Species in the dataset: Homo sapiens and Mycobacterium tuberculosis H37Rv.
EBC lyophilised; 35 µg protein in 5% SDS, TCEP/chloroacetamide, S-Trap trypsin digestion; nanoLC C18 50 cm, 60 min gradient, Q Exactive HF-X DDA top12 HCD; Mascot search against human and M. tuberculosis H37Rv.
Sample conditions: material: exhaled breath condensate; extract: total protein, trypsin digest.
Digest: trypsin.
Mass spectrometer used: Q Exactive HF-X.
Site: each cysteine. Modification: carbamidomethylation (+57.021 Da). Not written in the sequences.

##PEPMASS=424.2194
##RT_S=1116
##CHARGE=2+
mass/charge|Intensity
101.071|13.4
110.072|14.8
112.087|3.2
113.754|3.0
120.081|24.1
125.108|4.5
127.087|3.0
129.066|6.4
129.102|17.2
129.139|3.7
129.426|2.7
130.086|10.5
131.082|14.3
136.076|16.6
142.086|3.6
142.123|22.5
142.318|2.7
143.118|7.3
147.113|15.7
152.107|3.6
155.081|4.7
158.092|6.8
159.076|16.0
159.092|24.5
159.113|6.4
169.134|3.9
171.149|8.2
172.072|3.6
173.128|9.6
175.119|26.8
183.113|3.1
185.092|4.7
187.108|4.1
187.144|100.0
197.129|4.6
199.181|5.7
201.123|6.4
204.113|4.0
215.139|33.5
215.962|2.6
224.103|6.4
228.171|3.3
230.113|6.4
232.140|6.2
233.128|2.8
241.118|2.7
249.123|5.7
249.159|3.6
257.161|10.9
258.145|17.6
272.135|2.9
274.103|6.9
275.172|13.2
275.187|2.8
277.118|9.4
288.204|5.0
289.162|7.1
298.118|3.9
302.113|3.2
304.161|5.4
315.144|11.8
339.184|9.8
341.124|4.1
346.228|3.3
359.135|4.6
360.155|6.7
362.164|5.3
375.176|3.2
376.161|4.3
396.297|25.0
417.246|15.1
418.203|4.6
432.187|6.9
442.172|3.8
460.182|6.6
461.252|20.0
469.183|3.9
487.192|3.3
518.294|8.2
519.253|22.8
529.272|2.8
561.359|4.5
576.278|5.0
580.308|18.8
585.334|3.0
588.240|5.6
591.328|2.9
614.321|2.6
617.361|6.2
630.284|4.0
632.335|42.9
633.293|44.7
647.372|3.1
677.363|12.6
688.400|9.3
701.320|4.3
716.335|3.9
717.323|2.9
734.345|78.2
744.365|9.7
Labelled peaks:
mz,ion
147.11,y1 +K
275.17,y2 +Q
461.25,y3 +W
576.28,y4 +D
633.29,y5 +G
734.35,y6 +T
215.14,b2 +IT
701.32,b6
129.10,y1-H2O
130.09,y1-NH3
257.16,y2-H2O
258.15,y2-NH3
716.34,y6-H2O
717.32,y6-NH3
197.13,b2-H2O
187.14,a2
274.10,internal-TGD
359.14,internal-GDW
460.18,internal-TGDW
487.19,internal-GDWQ
101.07,immonium Q
159.09,immonium W
Proposed peptide: ITGDWQK
Est. probability: 0.99
Theoretical neutral mass: 846.4236 Da
Precursor mass error: +0.8 ppm
Intensity explained: 43%
Backbone bonds with an ion: 6 of 6
Protein: Small ribosomal subunit protein bS16 (rpsP, P9WH53)
Measured neutral mass: 846.424 Da
Order not shown by the fragments: none